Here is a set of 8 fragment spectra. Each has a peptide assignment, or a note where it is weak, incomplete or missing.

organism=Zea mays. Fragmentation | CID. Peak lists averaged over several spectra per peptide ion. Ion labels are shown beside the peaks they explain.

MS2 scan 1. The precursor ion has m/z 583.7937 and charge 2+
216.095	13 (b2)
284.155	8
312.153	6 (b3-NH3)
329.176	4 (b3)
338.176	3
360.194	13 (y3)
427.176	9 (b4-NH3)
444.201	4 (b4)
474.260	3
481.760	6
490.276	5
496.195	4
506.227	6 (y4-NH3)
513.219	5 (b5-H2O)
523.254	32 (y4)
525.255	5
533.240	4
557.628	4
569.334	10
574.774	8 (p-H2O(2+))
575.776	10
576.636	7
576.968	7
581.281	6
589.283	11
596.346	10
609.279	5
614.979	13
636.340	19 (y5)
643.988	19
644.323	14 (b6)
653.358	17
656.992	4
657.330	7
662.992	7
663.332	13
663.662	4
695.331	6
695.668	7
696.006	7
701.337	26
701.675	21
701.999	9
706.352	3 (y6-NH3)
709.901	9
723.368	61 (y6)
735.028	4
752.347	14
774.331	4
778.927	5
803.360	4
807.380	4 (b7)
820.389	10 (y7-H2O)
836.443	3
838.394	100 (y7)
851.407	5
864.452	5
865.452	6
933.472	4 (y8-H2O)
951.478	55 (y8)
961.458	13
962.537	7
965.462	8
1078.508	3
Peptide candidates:
  TNIDSLYGQR [0.99]

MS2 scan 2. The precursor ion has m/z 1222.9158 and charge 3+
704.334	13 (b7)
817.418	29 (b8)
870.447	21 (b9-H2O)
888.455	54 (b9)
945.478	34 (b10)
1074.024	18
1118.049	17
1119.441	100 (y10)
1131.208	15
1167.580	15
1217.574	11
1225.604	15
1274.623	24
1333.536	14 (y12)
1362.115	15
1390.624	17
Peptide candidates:
  SVTTVSELAGPGIC(cam)TVVLESYAVDVPDGNTEDDTR [0.60]

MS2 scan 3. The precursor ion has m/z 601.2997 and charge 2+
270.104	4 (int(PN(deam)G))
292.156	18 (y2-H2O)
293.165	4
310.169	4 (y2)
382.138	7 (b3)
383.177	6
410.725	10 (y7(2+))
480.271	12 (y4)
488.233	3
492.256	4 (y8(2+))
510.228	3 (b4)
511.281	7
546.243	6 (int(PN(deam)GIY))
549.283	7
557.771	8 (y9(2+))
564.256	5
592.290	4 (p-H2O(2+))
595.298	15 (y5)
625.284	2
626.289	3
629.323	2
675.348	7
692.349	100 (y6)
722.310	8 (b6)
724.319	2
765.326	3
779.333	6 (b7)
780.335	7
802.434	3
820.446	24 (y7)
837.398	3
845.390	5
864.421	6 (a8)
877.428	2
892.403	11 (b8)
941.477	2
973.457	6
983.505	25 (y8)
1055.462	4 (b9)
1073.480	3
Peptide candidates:
  SMYKPN(deam)GIYK [0.99]

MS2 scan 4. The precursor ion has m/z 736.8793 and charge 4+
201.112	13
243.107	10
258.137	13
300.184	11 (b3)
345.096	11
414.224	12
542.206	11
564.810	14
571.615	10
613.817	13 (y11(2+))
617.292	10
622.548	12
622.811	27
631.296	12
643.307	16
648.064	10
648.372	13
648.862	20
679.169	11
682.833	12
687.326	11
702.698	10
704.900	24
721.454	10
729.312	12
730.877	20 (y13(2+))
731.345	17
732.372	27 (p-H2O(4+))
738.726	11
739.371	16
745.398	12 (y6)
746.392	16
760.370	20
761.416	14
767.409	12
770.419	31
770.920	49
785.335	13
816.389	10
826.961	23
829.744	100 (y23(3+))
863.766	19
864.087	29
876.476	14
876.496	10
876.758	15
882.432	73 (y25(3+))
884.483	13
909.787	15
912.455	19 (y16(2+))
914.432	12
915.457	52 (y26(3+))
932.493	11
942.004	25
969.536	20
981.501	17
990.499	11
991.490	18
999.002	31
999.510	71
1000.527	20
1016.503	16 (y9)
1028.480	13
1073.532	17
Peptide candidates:
  SLVGTPASSALHSFEPHPIVGDAWEALR [0.90]

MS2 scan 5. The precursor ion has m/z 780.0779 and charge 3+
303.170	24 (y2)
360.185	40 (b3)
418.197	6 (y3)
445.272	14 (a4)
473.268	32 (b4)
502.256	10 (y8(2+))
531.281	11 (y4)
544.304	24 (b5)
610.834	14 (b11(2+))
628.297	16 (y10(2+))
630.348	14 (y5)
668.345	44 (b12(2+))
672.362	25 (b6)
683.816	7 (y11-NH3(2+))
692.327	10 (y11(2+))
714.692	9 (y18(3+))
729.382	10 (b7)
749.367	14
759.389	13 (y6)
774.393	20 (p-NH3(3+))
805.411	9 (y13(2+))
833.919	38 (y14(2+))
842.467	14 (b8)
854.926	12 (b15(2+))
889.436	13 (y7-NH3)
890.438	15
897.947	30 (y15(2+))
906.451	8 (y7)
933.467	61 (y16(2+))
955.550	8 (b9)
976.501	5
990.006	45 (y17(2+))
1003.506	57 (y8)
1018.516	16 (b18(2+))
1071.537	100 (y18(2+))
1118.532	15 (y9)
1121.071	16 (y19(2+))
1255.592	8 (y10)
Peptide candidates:
  PVYLAQGILQHDPFEVLDQR [0.99]

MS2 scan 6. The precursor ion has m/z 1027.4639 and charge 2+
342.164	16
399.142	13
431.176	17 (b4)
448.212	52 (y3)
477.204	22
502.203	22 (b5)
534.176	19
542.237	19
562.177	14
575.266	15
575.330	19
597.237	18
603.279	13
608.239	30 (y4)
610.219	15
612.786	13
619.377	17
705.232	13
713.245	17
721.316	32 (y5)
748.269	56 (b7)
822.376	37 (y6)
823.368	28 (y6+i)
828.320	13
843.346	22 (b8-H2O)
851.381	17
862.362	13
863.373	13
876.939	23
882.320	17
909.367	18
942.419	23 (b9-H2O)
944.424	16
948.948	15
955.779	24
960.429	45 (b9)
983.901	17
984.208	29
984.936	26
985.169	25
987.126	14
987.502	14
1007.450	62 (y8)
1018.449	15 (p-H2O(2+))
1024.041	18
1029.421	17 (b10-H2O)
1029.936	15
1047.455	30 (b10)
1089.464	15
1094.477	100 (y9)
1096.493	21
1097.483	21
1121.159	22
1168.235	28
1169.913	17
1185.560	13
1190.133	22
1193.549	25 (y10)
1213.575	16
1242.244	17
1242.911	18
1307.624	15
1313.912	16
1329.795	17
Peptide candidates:
  SVDEAMDLVSGQTLC(cam)DWK [0.99]

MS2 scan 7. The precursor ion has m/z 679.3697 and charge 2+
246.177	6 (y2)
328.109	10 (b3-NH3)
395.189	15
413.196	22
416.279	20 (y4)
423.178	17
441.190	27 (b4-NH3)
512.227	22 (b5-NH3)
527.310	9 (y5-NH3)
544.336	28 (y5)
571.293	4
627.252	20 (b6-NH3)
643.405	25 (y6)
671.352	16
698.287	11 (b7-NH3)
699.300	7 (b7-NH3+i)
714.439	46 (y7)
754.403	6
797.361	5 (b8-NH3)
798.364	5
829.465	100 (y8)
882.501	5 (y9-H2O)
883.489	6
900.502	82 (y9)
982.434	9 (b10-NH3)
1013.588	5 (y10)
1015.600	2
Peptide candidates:
  QESLADAVQGIVK [0.99]

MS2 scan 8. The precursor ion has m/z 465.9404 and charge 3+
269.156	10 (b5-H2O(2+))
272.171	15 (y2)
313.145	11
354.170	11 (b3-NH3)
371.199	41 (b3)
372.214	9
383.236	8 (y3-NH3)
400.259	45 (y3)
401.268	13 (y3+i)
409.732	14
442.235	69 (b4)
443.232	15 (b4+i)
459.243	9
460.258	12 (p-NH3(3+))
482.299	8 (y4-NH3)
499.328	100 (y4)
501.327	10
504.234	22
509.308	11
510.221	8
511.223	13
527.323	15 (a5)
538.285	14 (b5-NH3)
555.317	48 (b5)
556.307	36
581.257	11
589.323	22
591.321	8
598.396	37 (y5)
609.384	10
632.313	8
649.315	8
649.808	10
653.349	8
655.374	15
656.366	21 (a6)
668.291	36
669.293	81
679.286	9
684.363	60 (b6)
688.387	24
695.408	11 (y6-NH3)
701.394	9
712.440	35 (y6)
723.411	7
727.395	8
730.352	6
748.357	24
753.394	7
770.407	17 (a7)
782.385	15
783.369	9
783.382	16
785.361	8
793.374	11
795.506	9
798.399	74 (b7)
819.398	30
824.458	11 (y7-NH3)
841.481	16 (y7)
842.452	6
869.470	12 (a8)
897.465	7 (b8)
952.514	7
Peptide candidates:
  RVN(deam)ALENVVKPR [0.99]